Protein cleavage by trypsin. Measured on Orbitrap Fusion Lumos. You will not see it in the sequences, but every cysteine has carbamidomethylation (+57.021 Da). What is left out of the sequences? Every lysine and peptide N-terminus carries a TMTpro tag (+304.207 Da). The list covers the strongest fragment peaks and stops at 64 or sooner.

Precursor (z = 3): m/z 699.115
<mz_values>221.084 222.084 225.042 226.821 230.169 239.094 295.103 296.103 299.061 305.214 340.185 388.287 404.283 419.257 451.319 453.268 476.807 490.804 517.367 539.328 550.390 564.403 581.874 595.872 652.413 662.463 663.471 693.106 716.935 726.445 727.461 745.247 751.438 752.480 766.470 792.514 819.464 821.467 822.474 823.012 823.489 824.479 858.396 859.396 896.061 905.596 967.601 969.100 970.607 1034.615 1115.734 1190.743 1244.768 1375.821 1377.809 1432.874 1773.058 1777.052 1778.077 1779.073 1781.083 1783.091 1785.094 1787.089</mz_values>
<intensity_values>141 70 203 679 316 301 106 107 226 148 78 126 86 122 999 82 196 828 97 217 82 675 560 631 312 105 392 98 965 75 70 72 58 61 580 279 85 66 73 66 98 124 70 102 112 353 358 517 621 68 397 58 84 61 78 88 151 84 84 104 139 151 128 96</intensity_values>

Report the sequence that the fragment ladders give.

The precursor has m/z 699.115 and charge 3+, which gives a neutral mass of 2094.323 Da.

Stepping through the y ions from the C-terminus, beginning from water plus a proton (19.018):
y1 451.319: +432.301 = K(+304.21)
y2 564.403: +113.084 = L/I
y3 663.471: +99.068 = V
y4 792.514: +129.043 = E
y5 905.596: +113.082 = L/I
y7 1115.734: +210.138 = a gap that fits L/I + P (order open)
y8 1244.768: +129.034 = E
Last y ion to whole peptide (MH+): 850.56 = a gap that fits K(+304.21) + N, after taking off the terminal +304.21 (order open)

b ions, from the N-terminus, starting at a proton (1.007):
b1 419.257: +418.250 = N with the terminal +304.21
b 1190.743: +771.486 = residues not identified by this step
b 1432.874: +242.131 = a gap that fits E + L/I (order open)
Going from the last b ion to the whole peptide (MH+ minus water): 644.45 = residues not identified by this step

b 419.257 plus y 1244.768 differs from the neutral mass plus two protons by 432.31 = K(+304.21)

The steps fix NKE{210.138}LEVLK, where a mass stands for residues that they leave open. L = Leu or Ile.

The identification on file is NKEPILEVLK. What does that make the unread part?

PI weighs 210.137, for the gap of 210.138.
Peptide mass: 2094.323 Da (calculated).

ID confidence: 0.99
Assignments: 305.214 = intact tag, 340.185 = internal-EPI, 419.257 = b1, 451.319 = y1, 453.268 = internal-EPIL, 490.804 = b3^2, 539.328 = b4^2, 564.403 = y2, 595.872 = b5^2, 652.413 = b6^2, 663.471 = y3, 693.106 = precursor-H2O^3, 716.935 = b7^2, 766.470 = b8^2, 792.514 = y4, 823.012 = b9^2, 905.596 = y5, 1115.734 = y7, 1190.743 = b5, 1244.768 = y8, 1432.874 = b7